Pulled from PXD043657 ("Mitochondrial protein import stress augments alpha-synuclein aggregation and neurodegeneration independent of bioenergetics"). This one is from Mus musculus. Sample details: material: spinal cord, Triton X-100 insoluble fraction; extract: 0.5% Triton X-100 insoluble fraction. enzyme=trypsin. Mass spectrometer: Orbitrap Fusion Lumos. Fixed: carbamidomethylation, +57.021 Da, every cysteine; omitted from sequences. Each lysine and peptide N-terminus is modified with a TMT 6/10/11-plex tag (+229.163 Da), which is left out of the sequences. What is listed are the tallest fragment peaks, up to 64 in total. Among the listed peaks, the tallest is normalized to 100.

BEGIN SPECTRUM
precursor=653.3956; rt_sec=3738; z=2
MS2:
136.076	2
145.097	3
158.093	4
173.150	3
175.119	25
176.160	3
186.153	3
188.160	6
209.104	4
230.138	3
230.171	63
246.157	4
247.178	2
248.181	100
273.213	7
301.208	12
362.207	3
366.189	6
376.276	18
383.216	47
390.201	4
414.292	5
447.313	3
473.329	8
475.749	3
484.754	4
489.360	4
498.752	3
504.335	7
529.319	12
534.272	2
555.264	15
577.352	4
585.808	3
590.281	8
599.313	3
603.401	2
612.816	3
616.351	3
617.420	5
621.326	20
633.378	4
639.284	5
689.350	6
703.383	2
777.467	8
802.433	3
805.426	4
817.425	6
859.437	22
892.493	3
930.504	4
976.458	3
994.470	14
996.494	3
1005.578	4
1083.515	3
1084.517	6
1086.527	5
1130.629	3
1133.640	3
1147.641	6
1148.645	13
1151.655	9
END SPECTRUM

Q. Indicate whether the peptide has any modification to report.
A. None.

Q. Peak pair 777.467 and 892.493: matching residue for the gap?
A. Difference 115.026, in line with aspartate (D) (residue mass 115.027).

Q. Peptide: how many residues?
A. It contains 8 residues.

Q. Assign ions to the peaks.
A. y1 +K = 376.276, y2 +L = 489.360, y3 +N = 603.401, y5 +SS = 777.467, y6 +D = 892.493, y7 +I = 1005.578, b1 +A = 301.208, b2 +I = 414.292, b3 +D = 529.319, b4 +S = 616.351, b5 +S = 703.383, b6 +N = 817.425, b7 +L = 930.504, a1 = 273.213, tag ion = 230.171

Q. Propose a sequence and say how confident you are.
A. AIDSSNLK
Estimated probability: 0.99

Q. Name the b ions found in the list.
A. b1, b2, b3, b4, b5, b6 and b7.